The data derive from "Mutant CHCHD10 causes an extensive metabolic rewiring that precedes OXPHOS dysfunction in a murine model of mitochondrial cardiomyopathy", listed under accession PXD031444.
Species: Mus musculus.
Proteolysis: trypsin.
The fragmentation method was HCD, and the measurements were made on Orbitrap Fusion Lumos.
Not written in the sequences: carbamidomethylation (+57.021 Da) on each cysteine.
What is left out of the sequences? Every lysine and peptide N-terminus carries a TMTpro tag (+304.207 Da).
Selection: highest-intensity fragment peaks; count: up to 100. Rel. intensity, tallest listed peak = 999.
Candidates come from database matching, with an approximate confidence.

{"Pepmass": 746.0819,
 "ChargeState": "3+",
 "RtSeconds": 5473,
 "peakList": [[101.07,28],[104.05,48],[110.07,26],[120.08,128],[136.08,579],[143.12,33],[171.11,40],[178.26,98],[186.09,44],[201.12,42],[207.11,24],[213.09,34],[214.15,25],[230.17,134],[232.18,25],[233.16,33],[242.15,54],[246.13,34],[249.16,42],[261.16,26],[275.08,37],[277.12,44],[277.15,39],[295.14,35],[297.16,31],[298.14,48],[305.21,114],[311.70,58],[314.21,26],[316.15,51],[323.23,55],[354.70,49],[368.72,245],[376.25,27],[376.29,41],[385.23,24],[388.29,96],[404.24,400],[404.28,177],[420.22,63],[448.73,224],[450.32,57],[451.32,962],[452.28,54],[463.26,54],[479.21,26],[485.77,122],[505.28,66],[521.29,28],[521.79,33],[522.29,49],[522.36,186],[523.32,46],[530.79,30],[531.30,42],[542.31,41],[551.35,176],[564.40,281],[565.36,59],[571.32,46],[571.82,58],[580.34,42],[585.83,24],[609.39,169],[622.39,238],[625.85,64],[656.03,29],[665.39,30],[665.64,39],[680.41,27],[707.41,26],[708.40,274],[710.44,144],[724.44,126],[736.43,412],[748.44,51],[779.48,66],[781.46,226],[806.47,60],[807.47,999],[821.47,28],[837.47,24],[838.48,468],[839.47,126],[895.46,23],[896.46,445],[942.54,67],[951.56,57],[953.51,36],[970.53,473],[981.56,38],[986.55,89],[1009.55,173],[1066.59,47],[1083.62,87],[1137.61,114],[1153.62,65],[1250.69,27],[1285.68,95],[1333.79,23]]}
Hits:
1. VFANAYLSDLGGCIK [0.99]
Chemical formula: C89[13C]14H164N20[15N]4O28S; Calculated monoisotopic mass: 2235.2219 Da; Bond coverage: 14 of 14; From protein: Aldehyde dehydrogenase 1A1 (Aldh1a1, P24549); Protein positions: 114-128; Residues the ladder does not order: none
Annotation:
451.32	y1
564.40	y2
724.44	y3
781.46	y4
838.48	y5
951.56	y6
1066.59	y7
1153.62	y8
404.28	b1
551.35	b2
622.39	b3
736.43	b4
807.47	b5
970.53	b6
1083.62	b7
1285.68	b9
707.41	y3-NH3
953.51	b6-NH3
376.29	a1
779.48	a5
942.54	a6
143.12	internal LG-CO
171.11	internal LG
186.09	internal AN
201.12	internal LS
249.16	internal YL-CO
275.08	internal GGC
277.15	internal YL
298.14	internal LSD-H2O
316.15	internal LSD
479.21	internal YLSD
120.08	immonium F
136.08	immonium Y
305.21	whole tag